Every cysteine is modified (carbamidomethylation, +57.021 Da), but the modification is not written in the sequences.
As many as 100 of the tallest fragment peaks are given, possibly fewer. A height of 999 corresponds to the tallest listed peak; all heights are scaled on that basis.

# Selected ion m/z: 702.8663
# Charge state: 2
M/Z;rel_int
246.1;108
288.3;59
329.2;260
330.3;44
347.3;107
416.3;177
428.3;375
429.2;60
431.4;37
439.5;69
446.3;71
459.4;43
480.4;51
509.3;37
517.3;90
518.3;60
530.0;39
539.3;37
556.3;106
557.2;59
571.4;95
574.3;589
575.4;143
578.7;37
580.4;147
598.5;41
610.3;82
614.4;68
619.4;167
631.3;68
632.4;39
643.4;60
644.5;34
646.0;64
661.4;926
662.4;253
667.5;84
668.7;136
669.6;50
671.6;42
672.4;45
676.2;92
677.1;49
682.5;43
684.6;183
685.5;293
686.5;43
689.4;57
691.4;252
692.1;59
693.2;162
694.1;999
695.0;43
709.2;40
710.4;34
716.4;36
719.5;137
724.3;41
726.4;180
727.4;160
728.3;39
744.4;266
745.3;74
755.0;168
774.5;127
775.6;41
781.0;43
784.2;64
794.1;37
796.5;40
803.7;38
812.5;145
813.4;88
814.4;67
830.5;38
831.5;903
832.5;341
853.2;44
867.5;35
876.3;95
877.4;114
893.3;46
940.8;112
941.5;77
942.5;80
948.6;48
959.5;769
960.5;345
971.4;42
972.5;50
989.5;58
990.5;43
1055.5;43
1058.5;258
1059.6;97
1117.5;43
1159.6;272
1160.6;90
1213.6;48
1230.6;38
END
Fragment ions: y(2) 288.3 | y(4) 416.3 | y(5) 517.3 | y(6) 574.3 | y(7) 661.4 | y(8) 774.5 | y(9) 831.5 | y(10) 959.5 | y(11) 1058.5 | y(12) 1159.6 | y(12)++ 580.4 | b(2) 246.1 | b(3) 347.3 | b(4) 446.3 | b(6) 631.3 | b(7) 744.4 | b(10) 989.5 | b(12) 1117.5 | b(13) 1230.6 | y(7)-H2O 643.4 | y(10)-H2O 941.5 | y(10)-NH3 942.5 | y(12)-H2O++ 571.4 | b(3)-H2O 329.2 | b(4)-H2O 428.3 | b(6)-NH3 614.4 | b(7)-H2O 726.4 | b(10)-H2O 971.4 | b(10)-NH3 972.5 | b(13)-NH3 1213.6 | a(7) 716.4 | b(5)-H2O or y(6)-H2O 556.3 | prec-H2O++ 694.1 | y(6) isotope 575.4 | y(7) isotope 662.4 | b(7) isotope 745.3 | y(8) isotope 775.6 | y(9) isotope 832.5 | y(10) isotope 960.5 | b(10) isotope 990.5 | y(11) isotope 1059.6 | y(12) isotope 1160.6
ID: NMTVQGISGTGALR
Conf.: 0.99
Alternatives: none close
Molecular formula: C57H101N19O20S; Calculated monoisotopic mass: 1403.7191 Da; Bonds covered: 11 of 13; Precursor neutral mass: 1403.718 Da; Residues the ladder does not order: N1-M2, G11-A12

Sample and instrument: Organism: Magallana gigas. Sample details: material: gill mitochondria; extract: phosphoprotein-enriched mitochondrial proteins. Protease for the digest: trypsin. Expect fragment mass errors of up to 0.5 m/z.